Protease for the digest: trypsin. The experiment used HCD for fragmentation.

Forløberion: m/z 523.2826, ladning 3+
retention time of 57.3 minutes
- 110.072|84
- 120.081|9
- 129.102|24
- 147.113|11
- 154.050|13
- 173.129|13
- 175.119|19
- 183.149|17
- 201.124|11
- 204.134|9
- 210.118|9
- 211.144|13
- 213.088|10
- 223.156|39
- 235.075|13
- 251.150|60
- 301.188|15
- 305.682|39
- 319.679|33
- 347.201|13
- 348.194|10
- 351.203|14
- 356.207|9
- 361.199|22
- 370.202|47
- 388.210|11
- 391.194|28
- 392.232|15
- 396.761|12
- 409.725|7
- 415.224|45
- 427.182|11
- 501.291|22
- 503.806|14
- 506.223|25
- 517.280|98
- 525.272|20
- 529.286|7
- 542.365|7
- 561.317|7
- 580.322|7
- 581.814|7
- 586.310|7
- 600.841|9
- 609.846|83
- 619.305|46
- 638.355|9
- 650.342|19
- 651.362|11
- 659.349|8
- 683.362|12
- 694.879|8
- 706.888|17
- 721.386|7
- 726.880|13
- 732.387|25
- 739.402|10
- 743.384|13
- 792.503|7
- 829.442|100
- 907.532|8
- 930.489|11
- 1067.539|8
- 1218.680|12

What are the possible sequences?
HLHIHTPLLDSER
Match probability: 99%
Other contenders: none found

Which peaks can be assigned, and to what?
y(1): 175.119
y(3): 391.194
y(4): 506.223
y(5): 619.305
y(6): 732.387
y(7): 829.442
y(7)(2+): 415.224
y(8): 930.489
y(9): 1067.539
y(11)(2+): 659.349
b(2): 251.150
b(3): 388.210
b(4): 501.291
b(5): 638.355
b(5)(2+): 319.679
b(6): 739.402
b(6)(2+): 370.202
y(9)-H2O(2+): 525.272
y(10)-H2O(2+): 581.814
y(11)-H2O(2+): 650.342
y(12)-H2O(2+): 706.888
b(6)-H2O: 721.386
b(6)-H2O(2+): 361.199
b(7)-H2O(2+): 409.725
b(10)-H2O(2+): 580.322
a(2): 223.156
precursor-H2O(3+): 517.280
int. PL-CO: 183.149
int. PL: 211.144
imm. H: 110.072